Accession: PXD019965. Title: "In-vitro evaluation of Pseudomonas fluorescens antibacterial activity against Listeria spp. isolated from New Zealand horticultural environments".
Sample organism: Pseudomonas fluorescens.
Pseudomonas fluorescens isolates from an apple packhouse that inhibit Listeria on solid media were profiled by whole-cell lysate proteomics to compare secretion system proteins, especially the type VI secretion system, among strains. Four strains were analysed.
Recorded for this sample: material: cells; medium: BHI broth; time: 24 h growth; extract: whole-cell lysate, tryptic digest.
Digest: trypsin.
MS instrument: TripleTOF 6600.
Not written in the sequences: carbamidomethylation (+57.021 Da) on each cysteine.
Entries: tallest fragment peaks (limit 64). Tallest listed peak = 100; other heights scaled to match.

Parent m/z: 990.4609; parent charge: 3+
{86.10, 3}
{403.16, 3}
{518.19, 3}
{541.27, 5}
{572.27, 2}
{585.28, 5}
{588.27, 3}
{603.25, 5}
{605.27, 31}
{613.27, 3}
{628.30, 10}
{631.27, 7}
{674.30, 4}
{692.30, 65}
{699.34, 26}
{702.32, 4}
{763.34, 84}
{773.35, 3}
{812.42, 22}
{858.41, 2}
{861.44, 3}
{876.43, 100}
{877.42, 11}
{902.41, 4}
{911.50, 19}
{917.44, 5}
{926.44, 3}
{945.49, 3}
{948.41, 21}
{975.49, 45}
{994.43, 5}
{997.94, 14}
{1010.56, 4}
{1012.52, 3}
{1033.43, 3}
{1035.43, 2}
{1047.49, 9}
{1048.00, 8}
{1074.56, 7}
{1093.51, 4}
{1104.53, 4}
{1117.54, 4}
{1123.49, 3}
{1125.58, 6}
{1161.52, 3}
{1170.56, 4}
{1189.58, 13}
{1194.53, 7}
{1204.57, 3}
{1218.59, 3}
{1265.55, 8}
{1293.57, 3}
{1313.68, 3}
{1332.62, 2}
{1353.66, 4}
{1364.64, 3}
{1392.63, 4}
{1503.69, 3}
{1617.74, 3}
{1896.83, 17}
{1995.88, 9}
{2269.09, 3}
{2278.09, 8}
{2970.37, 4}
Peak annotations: 605.27 -> y5 | 692.30 -> y6 +S | 763.34 -> y7 +A | 876.43 -> y8 +I | 975.49 -> y9 +V | 1074.56 -> y10 +V | 1189.58 -> y11 +D | 403.16 -> b4 | 518.19 -> b5 +D | 631.27 -> b6 +L | 702.32 -> b7 +A | 773.35 -> b8 +A | 902.41 -> b9 +E | 1033.43 -> b10 +M | 1161.52 -> b11 +K | 1503.69 -> b15 | 1617.74 -> b16 +N | 948.41 -> b18^2 +YD | 997.94 -> b19^2 +V | 1047.49 -> b20^2 +V | 2278.09 -> b22 +IA | 541.27 -> y5-64 | 628.30 -> y6-64 | 674.30 -> y6-18 | 699.34 -> y7-64 | 812.42 -> y8-64 | 858.41 -> y8-18 | 911.50 -> y9-64 | 1010.56 -> y10-64 | 1125.58 -> y11-64 | 1332.62 -> y25-18^2 | 613.27 -> b6-18 | 86.10 -> L/I immonium
First choice: VGMDDLAAEMKGGDLNYDVVIASPDAM(+15.99)R 0.99
Molecular formula: C124H201N33O45S3 | Calculated mass: 2968.3616 Da | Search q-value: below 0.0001 | Protein: Large ribosomal subunit protein uL1 (rplA, C3K2Y6) | Organism: Pseudomonas fluorescens | Order not fixed by the main ion series: V1-D4, G12-L15, P24-R28